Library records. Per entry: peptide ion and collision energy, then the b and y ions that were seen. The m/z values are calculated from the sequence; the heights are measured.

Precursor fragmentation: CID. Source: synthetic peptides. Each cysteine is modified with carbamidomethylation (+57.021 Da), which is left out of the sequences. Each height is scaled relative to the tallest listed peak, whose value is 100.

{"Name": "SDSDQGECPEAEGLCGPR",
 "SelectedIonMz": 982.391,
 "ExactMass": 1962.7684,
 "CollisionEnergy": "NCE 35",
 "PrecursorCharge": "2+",
 "mz_values": [329.193,405.125,489.224,533.184,543.256,590.205,602.308,623.271,659.329,687.792,719.248,780.333,788.372,837.846,859.409,879.279,881.362,988.452,1085.504,1105.374,1176.411,1245.535,1305.454,1362.475,1374.578,1431.599,1475.559,1559.658,1635.590,1674.685,1692.611,1761.717,1789.664],
 "intensity_values": [6,2,15,6,1,4,5,3,46,1,18,22,23,6,26,33,19,1,100,10,13,59,19,2,7,23,9,1,8,1,2,1,2],
 "assignment": ["y3","b4","y4","b5","y10²⁺","b6","y5","y11²⁺","y6","y12²⁺","b7","y14²⁺","y7","y15²⁺","y8","b8","y16²⁺","y9","y10","b10","b11","y11","b12","b13","y12","y13","b14","y14","b15","y15","b16","y16","b17"]}

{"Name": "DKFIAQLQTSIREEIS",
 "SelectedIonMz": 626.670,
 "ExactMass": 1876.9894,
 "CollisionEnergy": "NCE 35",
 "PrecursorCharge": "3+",
 "mz_values": [196.102,219.134,244.129,288.163,317.164,348.177,352.192,391.198,408.734,417.222,467.746,472.764,477.219,504.282,523.287,531.775,566.803,575.319,588.317,633.320,652.346,687.865,701.396,703.377,744.407,746.404,765.917,816.461,817.941,830.439,833.436,881.989,886.981,934.484,944.520,1045.568,1062.543,1132.600,1175.627,1245.684,1303.685,1530.828],
 "intensity_values": [1,3,1,1,1,1,2,1,2,2,2,4,2,10,8,4,3,5,11,7,2,7,6,10,2,6,6,6,5,99,8,1,100,7,3,1,1,1,1,1,1,1],
 "assignment": ["b3²⁺","y2","b2","b5²⁺","y5²⁺","y3","b6²⁺","b3","b7²⁺","y7²⁺","y8²⁺","b8²⁺","y4","b4","b9²⁺","y9²⁺","b10²⁺","b5","y10²⁺","y5","y11²⁺","y12²⁺","b12²⁺","b6","y13²⁺","y6","b13²⁺","b7","y14²⁺","b14²⁺","y7","y15²⁺","b15²⁺","y8","b8","b9","y9","b10","y10","b11","y11","b13"]}

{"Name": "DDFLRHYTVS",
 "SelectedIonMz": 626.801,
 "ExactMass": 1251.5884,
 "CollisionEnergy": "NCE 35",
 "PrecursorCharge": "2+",
 "mz_values": [205.118,231.061,306.166,324.161,378.130,392.690,438.240,469.229,511.775,524.746,569.288,574.280,606.288,647.315,762.389,784.374,875.473,947.437,1022.542,1048.485,1137.569,1147.553],
 "intensity_values": [3,1,2,1,5,4,2,4,26,100,20,53,7,10,12,29,6,23,1,9,1,1],
 "assignment": ["y2","b2","y3","b5²⁺","b3","b6²⁺","y7²⁺","y4","y8²⁺","b8²⁺","y9²⁺","b9²⁺","y5","b5","y6","b6","y7","b7","y8","b8","y9","b9"]}

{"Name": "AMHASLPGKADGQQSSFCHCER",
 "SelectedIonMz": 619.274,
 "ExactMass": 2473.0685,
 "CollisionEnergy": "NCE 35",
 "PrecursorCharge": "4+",
 "mz_values": [175.119,201.089,203.085,254.432,298.494,301.129,303.455,304.162,306.152,322.173,332.466,340.144,379.522,381.145,383.189,404.162,411.181,422.208,446.849,447.237,454.679,464.192,464.894,482.755,493.905,498.195,498.213,504.198,527.877,540.269,541.711,568.779,570.576,589.583,601.251,605.740,611.297,621.934,625.282,632.809,659.628,670.969,688.639,696.838,698.280,708.350,712.318,740.354,755.794,761.282,765.371,767.326,783.870,791.312,801.684,855.360,857.404,883.870,893.466,908.350,932.397,937.420,964.503,995.382,1005.949,1032.455,1067.973,1079.530,1082.414,1210.473,1264.610,1395.553,1581.617],
 "intensity_values": [1,1,1,1,1,2,1,1,1,3,1,5,1,1,1,1,2,1,1,1,2,4,2,2,2,2,2,1,2,3,5,100,4,2,15,5,10,2,1,1,3,1,8,2,9,1,30,1,8,3,2,1,2,14,1,1,1,2,1,2,4,2,1,2,1,1,1,1,1,1,1,1,1],
 "assignment": ["y1","y4³⁺","b2","y5³⁺","b9³⁺","y4²⁺","y6³⁺","y2","b6²⁺","b10³⁺","y7³⁺","b3","b12³⁺","y5²⁺","b8²⁺","y9³⁺","b4","b13³⁺","y10³⁺","b9²⁺","y6²⁺","y3","b14³⁺","b10²⁺","b15³⁺","y7²⁺","b5","y12³⁺","y13³⁺","b11²⁺","y8²⁺","b12²⁺","y14³⁺","y15³⁺","y4","y9²⁺","b6","y16³⁺","b18³⁺","b13²⁺","y17³⁺","b19³⁺","y18³⁺","b14²⁺","y11²⁺","b7","y19³⁺","b15²⁺","y12²⁺","y5","b8","b21³⁺","b16²⁺","y13²⁺","y21³⁺","y14²⁺","b17²⁺","y15²⁺","b9","y6","y16²⁺","b18²⁺","b10","y7","b19²⁺","y18²⁺","y19²⁺","b11","y8","y9","b13","y11","y13"]}

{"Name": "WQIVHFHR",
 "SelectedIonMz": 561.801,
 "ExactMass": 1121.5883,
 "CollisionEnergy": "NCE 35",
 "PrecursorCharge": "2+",
 "mz_values": [175.119,312.178,315.145,348.190,404.732,406.216,428.229,459.246,468.762,474.746,527.298,596.305,664.357,695.374,808.458,811.425,936.516,948.484],
 "intensity_values": [9,15,50,1,11,1,38,39,9,3,11,64,14,70,100,13,4,18],
 "assignment": ["y1","y2","b2","y5²⁺","y6²⁺","b6²⁺","b3","y3","y7²⁺","b7²⁺","b4","y4","b5","y5","y6","b6","y7","b7"]}

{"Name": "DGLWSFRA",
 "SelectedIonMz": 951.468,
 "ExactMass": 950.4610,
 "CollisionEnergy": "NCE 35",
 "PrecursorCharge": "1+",
 "mz_values": [286.140,393.224,472.219,480.257,559.251,666.336,706.320,779.420,836.441,862.421],
 "intensity_values": [1,1,1,1,1,1,1,1,100,13],
 "assignment": ["b3","y3","b4","y4","b5","y5","b6","y6","y7","b7"]}

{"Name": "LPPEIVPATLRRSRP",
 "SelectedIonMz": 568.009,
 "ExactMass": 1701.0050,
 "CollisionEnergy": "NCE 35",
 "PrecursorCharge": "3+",
 "mz_values": [180.106,211.144,258.156,272.172,308.197,359.204,392.749,437.239,443.272,515.305,527.317,550.324,576.852,594.361,633.394,649.392,672.411,697.915,746.441,746.445,793.978,794.968,817.482,885.538,918.529,956.575,1031.614,1152.696],
 "intensity_values": [1,4,1,1,1,1,1,1,1,1,1,5,1,1,4,1,1,2,100,100,2,2,1,1,1,1,1,1],
 "assignment": ["y3²⁺","b2","y4²⁺","y2","b3","y3","y6²⁺","b4","y7²⁺","y4","y9²⁺","b5","y10²⁺","b11²⁺","y11²⁺","b6","b12²⁺","y12²⁺","y13²⁺","b7","b14²⁺","y14²⁺","b8","y7","b9","y8","b10","y10"]}

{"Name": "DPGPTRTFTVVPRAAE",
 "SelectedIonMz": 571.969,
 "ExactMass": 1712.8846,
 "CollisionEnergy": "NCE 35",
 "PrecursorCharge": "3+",
 "mz_values": [213.087,219.098,270.108,272.148,290.135,312.659,321.682,363.182,367.161,371.216,421.740,436.717,446.236,468.209,487.241,536.775,543.289,545.798,586.309,623.849,624.310,642.357,674.373,712.886,722.899,725.358,741.425,748.404,751.410,783.923,799.936,842.473,872.426,973.474,989.541,1072.542,1090.589,1171.611,1268.663],
 "intensity_values": [4,1,4,6,1,1,5,1,1,1,6,14,1,1,14,60,100,5,29,1,2,22,2,2,24,3,23,1,60,23,1,11,3,4,1,7,1,1,1],
 "assignment": ["b2","y2","b3","y5²⁺","y3","b6²⁺","y6²⁺","b7²⁺","b4","y7²⁺","y8²⁺","b8²⁺","y4","b5","b9²⁺","b10²⁺","y5","y10²⁺","b11²⁺","y11²⁺","b6","y6","y12²⁺","b13²⁺","y13²⁺","b7","y7","b14²⁺","y14²⁺","b15²⁺","y15²⁺","y8","b8","b9","y9","b10","y10","b11","b12"]}

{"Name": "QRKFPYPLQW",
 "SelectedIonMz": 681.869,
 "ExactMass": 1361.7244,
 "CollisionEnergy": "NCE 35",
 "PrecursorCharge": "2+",
 "mz_values": [205.097,285.167,329.195,333.156,410.727,413.262,446.240,459.253,515.795,543.293,560.330,579.825,617.840,657.383,706.356,803.409,820.446,917.499,950.477,1030.583,1078.572,1158.642,1234.673],
 "intensity_values": [2,7,1,18,2,11,3,2,13,84,40,76,3,5,7,64,100,7,12,48,9,5,1],
 "assignment": ["y1","b2","b5²⁺","y2","b6²⁺","b3","y3","b7²⁺","b8²⁺","y4","b4","b9²⁺","y9²⁺","b5","y5","y6","b6","b7","y7","b8","y8","b9","y9"]}

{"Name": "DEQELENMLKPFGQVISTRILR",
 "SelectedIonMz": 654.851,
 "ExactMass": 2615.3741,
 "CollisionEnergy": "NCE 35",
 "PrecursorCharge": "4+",
 "mz_values": [201.147,220.150,245.077,249.161,279.198,286.855,288.203,362.565,373.135,373.238,401.287,429.780,462.945,502.178,543.338,543.343,557.388,571.854,587.019,615.262,625.033,645.388,664.314,668.047,693.914,705.742,737.848,739.372,744.305,745.468,748.756,766.359,814.504,814.761,830.388,834.456,858.348,858.552,936.464,957.620,989.388,1001.567,1030.504,1058.109,1085.679,1102.472,1108.554,1122.630,1186.660,1221.639,1230.567,1531.710],
 "intensity_values": [1,1,11,1,1,1,1,1,7,7,1,6,26,10,8,8,2,7,10,10,31,2,1,40,94,21,2,2,8,4,100,2,2,2,1,1,4,4,1,1,2,1,1,1,5,9,1,1,1,1,1,1],
 "assignment": ["y3²⁺","y5³⁺","b2","y6³⁺","y4²⁺","y7³⁺","y2","y9³⁺","b3","y6²⁺","y3","y7²⁺","y12³⁺","b4","y14³⁺","y9²⁺","y4","y10²⁺","y15³⁺","b5","y16³⁺","y11²⁺","b11²⁺","y17³⁺","y12²⁺","y18³⁺","b12²⁺","b19³⁺","b6","y6","y19³⁺","b13²⁺","y14²⁺","b21³⁺","b14²⁺","y21³⁺","b7","y7","b16²⁺","y8","b8","y17²⁺","b18²⁺","y18²⁺","y9","b9","b19²⁺","y19²⁺","y20²⁺","b21²⁺","b10","b13"]}

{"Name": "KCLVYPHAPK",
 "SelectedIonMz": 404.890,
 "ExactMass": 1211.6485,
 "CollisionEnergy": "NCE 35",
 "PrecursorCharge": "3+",
 "mz_values": [145.070,147.113,158.105,226.634,244.166,251.146,275.161,289.133,315.203,332.678,356.692,381.204,406.227,449.734,452.262,462.769,485.252,501.285,533.779,542.784,549.314,664.349,712.378,761.401,811.446,924.530,969.497],
 "intensity_values": [1,19,1,13,15,7,71,6,26,9,24,6,1,20,33,25,42,72,68,96,100,34,20,3,14,1,2],
 "assignment": ["b2²⁺","y1","y3²⁺","y4²⁺","y2","b4²⁺","y5²⁺","b2","y3","b5²⁺","y6²⁺","b6²⁺","y7²⁺","b7²⁺","y4","y8²⁺","b8²⁺","b4","b9²⁺","y9²⁺","y5","b5","y6","b6","y7","y8","b8"]}